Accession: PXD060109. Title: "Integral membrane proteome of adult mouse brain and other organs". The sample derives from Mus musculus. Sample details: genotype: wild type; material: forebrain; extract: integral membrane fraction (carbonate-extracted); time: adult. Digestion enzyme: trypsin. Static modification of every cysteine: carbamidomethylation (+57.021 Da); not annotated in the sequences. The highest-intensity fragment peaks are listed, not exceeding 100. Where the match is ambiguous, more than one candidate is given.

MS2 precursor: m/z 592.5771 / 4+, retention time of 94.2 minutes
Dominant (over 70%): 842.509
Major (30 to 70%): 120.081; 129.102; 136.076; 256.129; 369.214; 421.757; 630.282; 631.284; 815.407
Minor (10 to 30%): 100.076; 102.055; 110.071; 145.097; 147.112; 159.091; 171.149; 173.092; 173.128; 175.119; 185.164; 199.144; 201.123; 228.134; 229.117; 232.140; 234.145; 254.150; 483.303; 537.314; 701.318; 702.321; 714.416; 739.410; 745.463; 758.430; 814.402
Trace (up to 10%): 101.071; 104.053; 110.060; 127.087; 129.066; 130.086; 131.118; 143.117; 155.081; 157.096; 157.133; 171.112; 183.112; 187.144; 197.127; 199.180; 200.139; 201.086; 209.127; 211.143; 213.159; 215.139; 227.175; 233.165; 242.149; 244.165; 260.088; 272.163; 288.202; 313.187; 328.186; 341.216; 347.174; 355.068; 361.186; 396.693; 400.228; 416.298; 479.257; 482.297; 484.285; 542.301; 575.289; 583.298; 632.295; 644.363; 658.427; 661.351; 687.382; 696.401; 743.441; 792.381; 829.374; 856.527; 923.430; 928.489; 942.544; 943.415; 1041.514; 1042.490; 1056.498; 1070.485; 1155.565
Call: ATVVLNIKDENDNVPSIEIRK
Match confidence: fairly high, 90%
Modified residues: none
Chemical formula: C102H175N29O35
Calculated monoisotopic mass: 2366.2805 Da
Cleavages seen: 8 of 20
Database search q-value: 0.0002
Protein match: Protocadherin 7 (Pcdh7, A0A0A6YY83)
Location: 399-419
Organism: Mus musculus
Residues the ladder does not order: A1-T2, V4-E10, N11-V14, I17-E18, I19-R20
Fragment matches:
147.112: y1
416.298: y3
658.427: y5
745.463: y6
842.509: y7
421.757: y7^2
173.092: b2
272.163: b3
542.301: b10^2
129.102: y1-18
130.086: y1-17
200.139: y3-17^2
155.081: b2-18
254.150: b3-18
145.097: a2
244.165: a3
341.216: internal LNI
696.401: internal PSIEIR
102.055: immonium E